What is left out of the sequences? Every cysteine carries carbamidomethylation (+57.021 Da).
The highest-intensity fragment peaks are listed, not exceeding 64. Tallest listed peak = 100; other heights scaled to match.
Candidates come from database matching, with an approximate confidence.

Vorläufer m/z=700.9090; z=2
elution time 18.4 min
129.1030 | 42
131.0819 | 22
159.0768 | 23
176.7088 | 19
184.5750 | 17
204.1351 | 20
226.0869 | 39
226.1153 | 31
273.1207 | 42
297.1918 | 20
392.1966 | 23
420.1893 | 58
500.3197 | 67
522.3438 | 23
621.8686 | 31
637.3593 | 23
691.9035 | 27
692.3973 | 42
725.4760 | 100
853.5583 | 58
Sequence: SANFQKPKPAKGK, 99%
Mods: none | Formula: C63H105N19O17 | Theoretical neutral mass: 1399.7936 Da | Intensity explained: 82% | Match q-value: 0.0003 | Source protein: Myosin-4-like (LOC110075058, A0ABM5FMB9) | Species: Pogona vitticeps
Fragment annotation: 204.14 = y2; 500.32 = y5; 725.48 = y7; 853.56 = y8; 621.87 = y11 2+; 159.08 = b2; 273.12 = b3; 420.19 = b4; 129.10 = y1-H2O; 131.08 = a2; 392.20 = a4; 691.90 = p-H2O 2+; 692.40 = p-NH3 2+; 297.19 = int(KPA); 522.34 = int(PKPAK)

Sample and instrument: The study's record names Anolis carolinensis and Pogona vitticeps. enzyme=trypsin. Fragmentation by HCD; spectra measured on Orbitrap Exploris 480.